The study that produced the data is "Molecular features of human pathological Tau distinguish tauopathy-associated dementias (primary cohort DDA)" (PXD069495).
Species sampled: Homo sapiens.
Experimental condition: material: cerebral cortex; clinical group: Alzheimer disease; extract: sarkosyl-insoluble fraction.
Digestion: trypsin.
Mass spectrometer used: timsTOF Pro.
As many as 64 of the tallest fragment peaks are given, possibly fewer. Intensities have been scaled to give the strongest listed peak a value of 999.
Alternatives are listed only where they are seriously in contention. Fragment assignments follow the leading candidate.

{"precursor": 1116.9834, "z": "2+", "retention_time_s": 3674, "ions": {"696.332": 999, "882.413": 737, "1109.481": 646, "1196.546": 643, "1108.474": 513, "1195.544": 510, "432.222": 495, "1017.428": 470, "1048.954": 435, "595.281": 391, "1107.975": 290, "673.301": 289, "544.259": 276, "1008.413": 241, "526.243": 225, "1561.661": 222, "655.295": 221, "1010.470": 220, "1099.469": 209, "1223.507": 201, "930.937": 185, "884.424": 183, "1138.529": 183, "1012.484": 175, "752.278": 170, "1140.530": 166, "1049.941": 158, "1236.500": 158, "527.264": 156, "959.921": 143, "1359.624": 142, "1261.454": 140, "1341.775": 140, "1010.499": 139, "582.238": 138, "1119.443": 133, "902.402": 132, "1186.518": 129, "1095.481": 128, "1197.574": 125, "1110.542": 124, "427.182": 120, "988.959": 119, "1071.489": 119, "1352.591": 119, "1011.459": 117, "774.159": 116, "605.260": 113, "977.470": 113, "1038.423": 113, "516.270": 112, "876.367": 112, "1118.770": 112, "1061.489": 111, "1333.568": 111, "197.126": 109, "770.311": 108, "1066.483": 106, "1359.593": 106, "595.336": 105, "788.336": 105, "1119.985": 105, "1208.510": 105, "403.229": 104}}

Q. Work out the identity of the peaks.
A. 432.22 y3; 516.27 a5; 526.24 b5-H2O; 544.26 b5; 595.28 y4; 655.30 b6-H2O; 673.30 b6; 696.33 y5; 770.31 b7-H2O; 788.34 b7; 882.41 y6; 1008.41 y16-NH3++; 1010.47 y7; 1038.42 b9; 1066.48 y17++; 1107.98 precursor-H2O++; 1108.47 precursor-NH3++; 1138.53 y8; 1195.54 y9; 1196.55 y9 13C; 1223.51 b11; 1333.57 b12-H2O

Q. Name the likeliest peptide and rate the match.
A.
1. TVN[+0.9840]DLEDSYGQQWTYEQR (very likely)